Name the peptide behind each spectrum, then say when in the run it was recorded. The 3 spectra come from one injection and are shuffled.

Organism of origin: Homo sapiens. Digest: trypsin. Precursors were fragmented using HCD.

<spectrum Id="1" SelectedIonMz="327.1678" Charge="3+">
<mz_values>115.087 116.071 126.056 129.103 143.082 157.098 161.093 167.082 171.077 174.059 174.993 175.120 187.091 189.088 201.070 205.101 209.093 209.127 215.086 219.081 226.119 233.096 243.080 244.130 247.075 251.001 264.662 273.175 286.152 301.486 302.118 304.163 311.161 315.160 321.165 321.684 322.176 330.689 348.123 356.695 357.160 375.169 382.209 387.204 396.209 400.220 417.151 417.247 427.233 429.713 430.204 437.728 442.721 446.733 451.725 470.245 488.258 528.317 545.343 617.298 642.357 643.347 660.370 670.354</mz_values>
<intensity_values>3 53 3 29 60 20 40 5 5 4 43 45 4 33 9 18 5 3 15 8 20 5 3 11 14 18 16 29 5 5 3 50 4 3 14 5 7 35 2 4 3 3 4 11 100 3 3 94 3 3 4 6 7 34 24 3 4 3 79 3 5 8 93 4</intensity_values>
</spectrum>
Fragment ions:
- 175.120: y(1)
- 304.163: y(2)
- 417.247: y(3)
- 209.127: y(3)++
- 545.343: y(4)
- 273.175: y(4)++
- 660.370: y(5)
- 330.689: y(5)++
- 396.209: y(6)++
- 446.733: y(7)++
- 189.088: b(2)
- 286.152: y(2)-H2O
- 400.220: y(3)-NH3
- 528.317: y(4)-NH3
- 264.662: y(4)-NH3++
- 642.357: y(5)-H2O
- 643.347: y(5)-NH3
- 321.684: y(5)-H2O++
- 322.176: y(5)-NH3++
- 387.204: y(6)-H2O++
- 437.728: y(7)-H2O++
- 171.077: b(2)-H2O
- 302.118: b(3)-H2O
- 161.093: a(2)
- 321.165: parent-H2O+++
- 205.101: internal-TM-CO
- 215.086: internal-TM-H2O
- 219.081: internal-MD-CO
- 233.096: internal-TM
- 244.130: internal-DK
- 247.075: internal-MD
- 348.123: internal-TMD
- 375.169: internal-MDK
- 488.258: internal-MDKL
Best candidate: STMDKLER
Estimated confidence: near certain, 99%
Retention time: 21.2 min

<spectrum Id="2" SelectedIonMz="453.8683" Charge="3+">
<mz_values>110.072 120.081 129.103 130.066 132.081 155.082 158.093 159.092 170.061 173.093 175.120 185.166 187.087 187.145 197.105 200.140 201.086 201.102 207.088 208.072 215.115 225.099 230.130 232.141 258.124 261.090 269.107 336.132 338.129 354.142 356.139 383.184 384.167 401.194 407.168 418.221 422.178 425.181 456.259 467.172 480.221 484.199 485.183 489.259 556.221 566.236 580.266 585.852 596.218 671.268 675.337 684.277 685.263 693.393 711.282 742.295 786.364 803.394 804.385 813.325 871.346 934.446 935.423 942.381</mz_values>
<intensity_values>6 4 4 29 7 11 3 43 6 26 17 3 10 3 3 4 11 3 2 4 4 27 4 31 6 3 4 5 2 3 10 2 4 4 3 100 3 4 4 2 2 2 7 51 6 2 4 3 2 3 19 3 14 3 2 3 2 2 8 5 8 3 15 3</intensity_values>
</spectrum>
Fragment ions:
- 175.120: y(1)
- 232.141: y(2)
- 418.221: y(3)
- 489.259: y(4)
- 675.337: y(5)
- 804.385: y(6)
- 935.423: y(7)
- 580.266: y(9)++
- 201.086: b(2)
- 425.181: b(4)
- 556.221: b(5)
- 685.263: b(6)
- 871.346: b(7)
- 942.381: b(8)
- 158.093: y(1)-NH3
- 215.115: y(2)-NH3
- 401.194: y(3)-NH3
- 201.102: y(3)-NH3++
- 407.168: b(4)-H2O
- 173.093: a(2)
- 197.105: internal-SH-CO
- 207.088: internal-SH-H2O
- 225.099: internal-SH
- 230.130: internal-WA-CO
- 258.124: internal-WA
- 261.090: internal-MQ[Deamidated]
- 269.107: internal-HM
- 336.132: internal-ESH-H2O
- 338.129: internal-SHM-H2O
- 354.142: internal-ESH
- 356.139: internal-SHM
- 485.183: internal-ESHM
- 110.072: immonium H
- 159.092: immonium W
Best candidate: AESHMQ[Deamidated]WAWGR
Estimated confidence: near certain, 99%
Retention time: 38.3 min

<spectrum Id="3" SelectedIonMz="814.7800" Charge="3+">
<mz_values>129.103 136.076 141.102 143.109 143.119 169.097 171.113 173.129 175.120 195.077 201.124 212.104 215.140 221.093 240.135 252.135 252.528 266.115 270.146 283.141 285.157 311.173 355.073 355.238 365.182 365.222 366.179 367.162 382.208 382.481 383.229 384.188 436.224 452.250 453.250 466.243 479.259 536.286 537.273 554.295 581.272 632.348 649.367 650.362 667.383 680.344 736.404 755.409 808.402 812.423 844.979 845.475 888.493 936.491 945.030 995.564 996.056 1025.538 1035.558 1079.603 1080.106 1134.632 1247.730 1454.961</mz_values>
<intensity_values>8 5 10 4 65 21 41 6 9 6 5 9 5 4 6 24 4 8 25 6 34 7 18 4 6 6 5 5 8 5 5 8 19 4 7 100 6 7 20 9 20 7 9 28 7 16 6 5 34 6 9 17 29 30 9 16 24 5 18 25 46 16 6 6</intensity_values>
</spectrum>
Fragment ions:
- 175.120: y(1)
- 466.243: y(4)
- 581.272: y(5)
- 680.344: y(6)
- 808.402: y(7)
- 936.491: y(8)
- 1035.558: y(9)
- 1134.632: y(10)
- 1247.730: y(11)
- 844.979: y(16)++
- 888.493: y(17)++
- 945.030: y(18)++
- 995.564: y(19)++
- 1079.603: y(21)++
- 171.113: b(2)
- 285.157: b(3)
- 382.208: b(4)
- 453.250: b(5)
- 554.295: b(6)
- 667.383: b(7)
- 365.182: b(4)-NH3
- 436.224: b(5)-NH3
- 536.286: b(6)-H2O
- 537.273: b(6)-NH3
- 649.367: b(7)-H2O
- 650.362: b(7)-NH3
- 736.404: b(8)-H2O
- 143.119: a(2)
- 141.102: internal-PA-CO
- 169.097: internal-PA
- 173.129: internal-LS-CO
- 201.124: internal-LS
- 212.104: internal-NP
- 215.140: internal-TL
- 252.135: internal-PAT-H2O
- 270.146: internal-PAT
- 283.141: internal-NPA
- 383.229: internal-PATL
- 384.188: internal-NPAT
- 845.475: y(16)++ 13C
- 996.056: y(19)++ 13C
- 1080.106: y(21)++ 13C
Best candidate: GLNPATLSGGIDVLVVKQVDGSFR
Estimated confidence: very likely, 90%
Retention time: 58.1 min